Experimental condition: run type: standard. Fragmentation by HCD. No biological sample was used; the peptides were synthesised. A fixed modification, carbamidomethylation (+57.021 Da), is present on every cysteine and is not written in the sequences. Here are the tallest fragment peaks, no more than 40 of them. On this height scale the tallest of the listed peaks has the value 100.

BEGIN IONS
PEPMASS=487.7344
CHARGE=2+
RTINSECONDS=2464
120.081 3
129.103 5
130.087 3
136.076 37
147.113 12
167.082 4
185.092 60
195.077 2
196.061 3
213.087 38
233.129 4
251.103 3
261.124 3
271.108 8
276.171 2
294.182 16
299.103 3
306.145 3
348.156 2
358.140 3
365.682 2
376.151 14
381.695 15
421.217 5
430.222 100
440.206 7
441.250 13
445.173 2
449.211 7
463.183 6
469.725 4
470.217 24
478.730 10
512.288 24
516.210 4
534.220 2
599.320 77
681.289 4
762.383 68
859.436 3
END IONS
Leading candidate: DPYSAFFK
Certainty: very strong
Formula: C48H63N9O13
Calculated monoisotopic mass: 973.4545 Da
Precursor error: -0.3 ppm
Share of listed intensity explained: 90%
Observed mass: 973.454 Da
Order not shown by the fragments: none
Assignments:
  430.222 y_7++
  599.320 y_5+
  762.383 y_6+
  185.092 a_2+
  213.087 b_2+
  136.076 Y immonium
  512.288 y_4+
  294.182 y_2+
  381.695 y_6++
  376.151 b_3+
  441.250 y_3+
  147.113 y_1+
  478.730 p-H2O++
  463.183 b_4+
  421.217 y_7-H2O++
  129.103 y_1-H2O+
  233.129 int(PY-CO)
  516.210 b_5-H2O+
  681.289 b_6+
  261.124 int(PY)
  130.087 y_1-NH3+
  120.081 F immonium
  859.436 y_7+
  306.145 int(SAF)
  251.103 int(YS)
  358.140 b_3-H2O+
  195.077 b_2-H2O+
  445.173 b_4-H2O+
  348.156 a_3+
  534.220 b_5+
  276.171 y_2-H2O+